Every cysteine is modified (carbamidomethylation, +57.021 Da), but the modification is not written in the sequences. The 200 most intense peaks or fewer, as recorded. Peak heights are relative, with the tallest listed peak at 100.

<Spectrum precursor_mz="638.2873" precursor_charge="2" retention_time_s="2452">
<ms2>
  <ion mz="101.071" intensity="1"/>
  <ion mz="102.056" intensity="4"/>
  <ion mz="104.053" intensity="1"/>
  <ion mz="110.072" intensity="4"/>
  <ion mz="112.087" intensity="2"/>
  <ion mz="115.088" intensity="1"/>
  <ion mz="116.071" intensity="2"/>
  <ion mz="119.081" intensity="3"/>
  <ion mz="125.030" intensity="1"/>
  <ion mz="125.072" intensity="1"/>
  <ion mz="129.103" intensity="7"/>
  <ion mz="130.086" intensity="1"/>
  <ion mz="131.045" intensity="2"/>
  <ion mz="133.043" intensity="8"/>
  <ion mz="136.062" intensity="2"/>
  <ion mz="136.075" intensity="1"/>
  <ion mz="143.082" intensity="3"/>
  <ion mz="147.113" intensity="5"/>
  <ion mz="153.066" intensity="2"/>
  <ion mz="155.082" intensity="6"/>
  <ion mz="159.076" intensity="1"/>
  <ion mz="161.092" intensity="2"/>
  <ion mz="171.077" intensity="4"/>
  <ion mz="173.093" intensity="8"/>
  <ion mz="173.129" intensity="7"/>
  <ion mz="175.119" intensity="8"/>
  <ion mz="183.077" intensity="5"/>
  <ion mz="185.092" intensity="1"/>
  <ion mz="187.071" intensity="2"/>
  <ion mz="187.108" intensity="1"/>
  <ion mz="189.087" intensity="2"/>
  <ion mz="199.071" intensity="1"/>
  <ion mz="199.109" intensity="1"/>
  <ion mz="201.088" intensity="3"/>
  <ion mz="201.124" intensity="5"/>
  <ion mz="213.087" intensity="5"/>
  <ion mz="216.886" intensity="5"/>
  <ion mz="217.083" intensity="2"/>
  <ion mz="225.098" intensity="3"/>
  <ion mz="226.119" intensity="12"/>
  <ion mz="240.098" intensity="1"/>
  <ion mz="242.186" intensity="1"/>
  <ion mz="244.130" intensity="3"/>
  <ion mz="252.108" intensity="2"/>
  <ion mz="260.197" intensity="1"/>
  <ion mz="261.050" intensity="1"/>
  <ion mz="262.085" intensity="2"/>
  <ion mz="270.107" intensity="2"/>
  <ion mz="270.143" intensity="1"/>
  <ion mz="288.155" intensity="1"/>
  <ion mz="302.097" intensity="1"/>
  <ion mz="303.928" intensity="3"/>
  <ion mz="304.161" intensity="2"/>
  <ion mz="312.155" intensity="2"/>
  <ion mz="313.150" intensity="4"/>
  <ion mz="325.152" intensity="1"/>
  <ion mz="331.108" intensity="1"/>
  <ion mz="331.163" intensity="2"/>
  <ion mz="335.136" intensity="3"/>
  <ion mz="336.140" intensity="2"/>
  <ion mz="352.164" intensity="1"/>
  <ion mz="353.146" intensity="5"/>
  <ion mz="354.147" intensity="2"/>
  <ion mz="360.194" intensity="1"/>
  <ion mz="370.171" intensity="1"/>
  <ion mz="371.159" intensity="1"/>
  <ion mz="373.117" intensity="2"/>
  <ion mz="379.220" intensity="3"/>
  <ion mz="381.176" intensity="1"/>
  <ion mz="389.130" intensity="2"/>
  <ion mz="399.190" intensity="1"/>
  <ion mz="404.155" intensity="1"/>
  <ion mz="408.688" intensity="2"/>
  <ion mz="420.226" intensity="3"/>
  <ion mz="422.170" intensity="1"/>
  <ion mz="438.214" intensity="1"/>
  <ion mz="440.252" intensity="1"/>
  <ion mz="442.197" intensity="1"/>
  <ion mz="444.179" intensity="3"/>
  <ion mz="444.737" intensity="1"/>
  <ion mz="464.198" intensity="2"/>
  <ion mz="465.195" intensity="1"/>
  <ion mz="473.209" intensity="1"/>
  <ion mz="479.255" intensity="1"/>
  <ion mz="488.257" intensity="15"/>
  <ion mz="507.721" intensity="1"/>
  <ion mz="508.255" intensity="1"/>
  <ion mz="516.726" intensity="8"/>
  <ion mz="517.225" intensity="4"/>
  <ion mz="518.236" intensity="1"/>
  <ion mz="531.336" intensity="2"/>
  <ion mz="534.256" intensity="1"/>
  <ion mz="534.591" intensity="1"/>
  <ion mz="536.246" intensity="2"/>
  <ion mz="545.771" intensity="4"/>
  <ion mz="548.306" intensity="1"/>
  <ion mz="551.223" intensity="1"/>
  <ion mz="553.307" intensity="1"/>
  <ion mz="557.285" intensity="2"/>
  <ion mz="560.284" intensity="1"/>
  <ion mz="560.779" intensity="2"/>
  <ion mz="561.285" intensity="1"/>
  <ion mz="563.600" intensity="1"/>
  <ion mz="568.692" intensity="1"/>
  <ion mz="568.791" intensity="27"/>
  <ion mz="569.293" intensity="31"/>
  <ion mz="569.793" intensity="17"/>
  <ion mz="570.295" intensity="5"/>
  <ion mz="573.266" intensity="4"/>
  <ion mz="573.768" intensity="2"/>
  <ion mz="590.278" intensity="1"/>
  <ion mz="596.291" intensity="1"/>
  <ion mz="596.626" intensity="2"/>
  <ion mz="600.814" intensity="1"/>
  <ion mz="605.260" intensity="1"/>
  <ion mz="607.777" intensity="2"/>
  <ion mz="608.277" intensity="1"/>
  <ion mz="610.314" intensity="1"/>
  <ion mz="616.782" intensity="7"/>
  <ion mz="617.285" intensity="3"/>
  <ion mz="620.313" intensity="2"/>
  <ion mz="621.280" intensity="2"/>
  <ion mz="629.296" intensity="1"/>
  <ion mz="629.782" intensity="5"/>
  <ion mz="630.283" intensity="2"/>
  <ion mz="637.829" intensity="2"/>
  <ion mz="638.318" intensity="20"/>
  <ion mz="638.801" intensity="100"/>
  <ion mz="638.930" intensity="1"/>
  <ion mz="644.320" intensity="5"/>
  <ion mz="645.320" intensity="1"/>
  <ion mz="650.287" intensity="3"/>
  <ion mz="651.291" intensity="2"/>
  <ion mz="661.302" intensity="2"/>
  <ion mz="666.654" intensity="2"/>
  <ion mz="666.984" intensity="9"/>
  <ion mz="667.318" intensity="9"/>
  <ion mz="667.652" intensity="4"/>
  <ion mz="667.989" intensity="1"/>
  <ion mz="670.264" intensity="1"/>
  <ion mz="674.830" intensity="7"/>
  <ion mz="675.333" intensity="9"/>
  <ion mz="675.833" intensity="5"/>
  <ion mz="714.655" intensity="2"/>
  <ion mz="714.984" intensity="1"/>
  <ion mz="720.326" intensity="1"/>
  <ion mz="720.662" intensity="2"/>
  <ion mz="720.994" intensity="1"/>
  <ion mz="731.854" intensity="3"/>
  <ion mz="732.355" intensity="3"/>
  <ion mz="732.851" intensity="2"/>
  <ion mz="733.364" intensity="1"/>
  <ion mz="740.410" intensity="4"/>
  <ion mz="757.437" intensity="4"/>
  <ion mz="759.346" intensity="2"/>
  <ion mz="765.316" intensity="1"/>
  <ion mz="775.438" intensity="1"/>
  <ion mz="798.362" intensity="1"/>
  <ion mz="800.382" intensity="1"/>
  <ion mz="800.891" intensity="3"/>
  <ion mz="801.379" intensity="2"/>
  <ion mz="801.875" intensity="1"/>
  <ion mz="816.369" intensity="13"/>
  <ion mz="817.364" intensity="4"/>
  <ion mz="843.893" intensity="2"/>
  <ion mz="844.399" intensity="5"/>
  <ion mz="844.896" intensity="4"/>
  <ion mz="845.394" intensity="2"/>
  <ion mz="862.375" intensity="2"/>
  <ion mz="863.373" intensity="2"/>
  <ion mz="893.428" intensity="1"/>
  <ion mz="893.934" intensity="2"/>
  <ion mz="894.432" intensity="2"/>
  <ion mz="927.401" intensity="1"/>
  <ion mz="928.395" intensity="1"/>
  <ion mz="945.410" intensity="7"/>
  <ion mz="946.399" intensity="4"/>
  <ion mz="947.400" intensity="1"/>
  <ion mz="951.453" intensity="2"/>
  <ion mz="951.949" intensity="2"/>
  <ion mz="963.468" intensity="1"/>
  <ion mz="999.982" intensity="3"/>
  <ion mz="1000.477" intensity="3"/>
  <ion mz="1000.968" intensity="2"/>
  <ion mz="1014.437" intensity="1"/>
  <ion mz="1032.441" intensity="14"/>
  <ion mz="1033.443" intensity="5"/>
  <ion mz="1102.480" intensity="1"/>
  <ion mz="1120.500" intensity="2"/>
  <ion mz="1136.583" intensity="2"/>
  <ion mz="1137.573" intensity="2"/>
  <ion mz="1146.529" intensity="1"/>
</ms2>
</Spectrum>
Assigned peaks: 147.113 [y1], 260.197 [y2], 420.226 [y3], 557.285 [y4], 644.320 [y5], 759.346 [y6], 816.369 [y7], 408.688 [y7^2+], 945.410 [y8], 473.209 [y8^2+], 1032.441 [y9], 516.726 [y9^2+], 573.266 [y10^2+], 131.045 [b1], 244.130 [b2], 331.163 [b3], 129.103 [y1-18], 130.086 [y1-17], 242.186 [y2-18], 798.362 [y7-18], 927.401 [y8-18], 1014.437 [y9-18], 507.721 [y9-18^2+], 226.119 [b2-18], 313.150 [b3-18], 442.197 [b4-18], 302.097 [int. EGD], 389.130 [int. SEGD], 102.056 [imm E], 110.072 [imm H], 133.043 [imm C(cam)], 517.225 [y9^2+ iso1], 573.768 [y10^2+ iso1], 645.320 [y5 iso1], 1033.443 [y9 iso1]
Likeliest peptide: [Carbamyl]-SLSEGDSHCLK (90%)
Formula: C50H82N16O21S
Theoretical neutral mass: 1274.5561 Da
Mass error: +3.1 ppm
Intensity explained: 20%
Observed mass: 1274.560 Da

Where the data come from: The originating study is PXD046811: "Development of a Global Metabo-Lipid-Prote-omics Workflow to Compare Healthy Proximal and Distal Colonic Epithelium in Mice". Species sampled: Mus musculus. Conditions of this sample: genotype: wild type; health: healthy. The protease here was trypsin. Instrument and fragmentation method: Q Exactive HF-X, HCD.